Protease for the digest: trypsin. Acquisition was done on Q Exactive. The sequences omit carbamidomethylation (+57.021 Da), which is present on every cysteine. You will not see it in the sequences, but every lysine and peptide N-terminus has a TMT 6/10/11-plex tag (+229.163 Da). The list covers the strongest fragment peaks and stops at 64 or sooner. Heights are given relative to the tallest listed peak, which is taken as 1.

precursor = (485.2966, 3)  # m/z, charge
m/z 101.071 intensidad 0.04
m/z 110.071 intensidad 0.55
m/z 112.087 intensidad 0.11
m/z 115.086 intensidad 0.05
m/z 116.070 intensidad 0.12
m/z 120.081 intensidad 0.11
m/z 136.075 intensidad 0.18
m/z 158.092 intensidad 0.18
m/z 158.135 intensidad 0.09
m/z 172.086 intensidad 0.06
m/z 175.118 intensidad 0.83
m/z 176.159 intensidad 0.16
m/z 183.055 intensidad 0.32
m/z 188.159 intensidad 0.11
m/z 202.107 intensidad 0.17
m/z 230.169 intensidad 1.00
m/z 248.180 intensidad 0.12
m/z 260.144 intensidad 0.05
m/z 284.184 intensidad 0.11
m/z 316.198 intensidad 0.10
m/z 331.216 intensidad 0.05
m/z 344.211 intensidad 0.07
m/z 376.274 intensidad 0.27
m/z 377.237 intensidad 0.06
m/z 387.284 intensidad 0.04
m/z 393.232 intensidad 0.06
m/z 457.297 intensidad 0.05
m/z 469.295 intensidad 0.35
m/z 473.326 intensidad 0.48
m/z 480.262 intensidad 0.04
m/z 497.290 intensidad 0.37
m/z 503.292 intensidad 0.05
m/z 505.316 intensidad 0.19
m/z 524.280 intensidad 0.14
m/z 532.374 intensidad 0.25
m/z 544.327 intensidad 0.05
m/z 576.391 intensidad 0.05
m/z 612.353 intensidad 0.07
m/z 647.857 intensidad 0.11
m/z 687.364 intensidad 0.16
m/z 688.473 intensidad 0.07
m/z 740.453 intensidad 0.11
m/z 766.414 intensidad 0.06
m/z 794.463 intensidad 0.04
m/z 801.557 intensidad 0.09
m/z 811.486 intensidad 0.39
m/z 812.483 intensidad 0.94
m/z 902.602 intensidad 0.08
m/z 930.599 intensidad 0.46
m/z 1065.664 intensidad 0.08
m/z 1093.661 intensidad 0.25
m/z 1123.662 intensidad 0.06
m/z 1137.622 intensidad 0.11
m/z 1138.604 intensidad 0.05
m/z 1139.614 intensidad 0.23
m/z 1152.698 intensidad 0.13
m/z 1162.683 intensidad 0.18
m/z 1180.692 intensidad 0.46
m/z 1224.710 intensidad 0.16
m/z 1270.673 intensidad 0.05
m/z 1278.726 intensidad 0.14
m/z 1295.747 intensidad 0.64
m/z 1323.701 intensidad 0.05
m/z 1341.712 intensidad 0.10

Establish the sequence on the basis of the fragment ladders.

For the precursor at m/z 485.2966 in charge state 3+, the neutral mass is 1452.868 Da.

y series, reading in from the C-terminus, initial value water plus a proton (19.018):
y1 175.118: +156.100 = R
y? 524.280: +349.162 = a mass that would fit W + Y
y? 1123.662: +599.382 = an unread stretch
From the last y ion up to MH+: 330.21 = T with the terminal +229.16

b series, read from the N-terminus, starting from a proton (1.007):
b1 331.216: +330.209 = T with the terminal +229.16
b2 688.473: +357.257 = K(+229.16)
b3 801.557: +113.084 = L/I
b4 930.599: +129.042 = E
b5 1093.661: +163.062 = Y
b6 1180.692: +87.031 = S
How far from the last b ion to MH+ minus water? 255.17 = a mass that would fit R + V

Between the cleavages of b 1180.692 and y 175.118, by the precursor mass: 99.07 = V

The peptide in the match is TKLEYSVR, at 1452.871 Da by calculation. The steps do not tell L from I, so the letters chosen there are not shown by the ladders.

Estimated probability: 0.99
Assignments: 112.087 -> Imm-R-NH3; 136.075 -> Imm-Y; 158.092 -> y1-NH3; 175.118 -> y1; 230.169 -> cleaved tag; 331.216 -> b1; 524.280 -> y4; 688.473 -> b2; 801.557 -> b3; 902.602 -> a4; 930.599 -> b4; 1065.664 -> a5; 1093.661 -> b5; 1123.662 -> y7; 1152.698 -> a6; 1162.683 -> b6-H2O; 1180.692 -> b6